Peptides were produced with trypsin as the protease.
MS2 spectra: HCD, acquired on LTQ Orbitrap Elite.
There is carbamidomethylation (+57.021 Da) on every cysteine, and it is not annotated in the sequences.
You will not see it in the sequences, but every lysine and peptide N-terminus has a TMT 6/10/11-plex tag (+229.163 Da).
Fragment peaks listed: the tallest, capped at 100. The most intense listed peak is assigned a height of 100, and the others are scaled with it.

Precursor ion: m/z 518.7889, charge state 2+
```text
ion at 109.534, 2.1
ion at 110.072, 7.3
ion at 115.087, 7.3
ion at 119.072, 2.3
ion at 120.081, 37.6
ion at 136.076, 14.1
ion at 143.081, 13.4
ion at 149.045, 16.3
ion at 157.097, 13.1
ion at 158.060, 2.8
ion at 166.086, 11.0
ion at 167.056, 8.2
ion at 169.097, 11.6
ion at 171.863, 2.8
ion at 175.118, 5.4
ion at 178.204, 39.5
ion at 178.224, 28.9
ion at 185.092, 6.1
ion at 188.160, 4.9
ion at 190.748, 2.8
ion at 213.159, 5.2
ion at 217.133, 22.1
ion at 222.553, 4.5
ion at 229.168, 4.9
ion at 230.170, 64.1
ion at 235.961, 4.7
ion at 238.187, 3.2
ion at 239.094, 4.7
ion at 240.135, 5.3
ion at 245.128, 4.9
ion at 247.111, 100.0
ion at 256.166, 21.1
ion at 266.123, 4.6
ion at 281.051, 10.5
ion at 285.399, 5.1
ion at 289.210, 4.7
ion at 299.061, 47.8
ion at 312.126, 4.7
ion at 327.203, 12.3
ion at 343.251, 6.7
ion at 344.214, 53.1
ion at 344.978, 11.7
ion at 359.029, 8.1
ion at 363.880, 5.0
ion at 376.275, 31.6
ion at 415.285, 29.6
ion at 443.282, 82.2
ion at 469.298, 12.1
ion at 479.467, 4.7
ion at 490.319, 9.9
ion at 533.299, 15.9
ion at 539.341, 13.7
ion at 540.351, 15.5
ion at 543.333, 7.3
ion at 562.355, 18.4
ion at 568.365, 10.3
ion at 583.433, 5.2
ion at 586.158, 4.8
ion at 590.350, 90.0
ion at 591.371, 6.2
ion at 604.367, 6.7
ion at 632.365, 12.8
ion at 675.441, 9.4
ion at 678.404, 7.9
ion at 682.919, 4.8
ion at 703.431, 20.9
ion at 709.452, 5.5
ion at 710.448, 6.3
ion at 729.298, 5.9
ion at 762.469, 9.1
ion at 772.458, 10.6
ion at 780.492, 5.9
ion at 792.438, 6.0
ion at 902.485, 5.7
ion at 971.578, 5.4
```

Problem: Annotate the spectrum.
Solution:
- 120.081: F immonium
- 230.170: intact tag
- 247.111: y2
- 344.214: b1
- 415.285: a2
- 443.282: b2
- 562.355: a3
- 590.350: b3
- 675.441: a4
- 703.431: b4
- 772.458: b5-H2O

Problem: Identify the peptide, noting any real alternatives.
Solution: NVFLSPM
How sure: 0.90

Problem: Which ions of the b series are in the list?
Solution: b1, b2, b3 and b4.

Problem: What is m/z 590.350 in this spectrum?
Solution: The ion b3 accounts for m/z 590.350: the first 3 residues (NVF), charge 1+.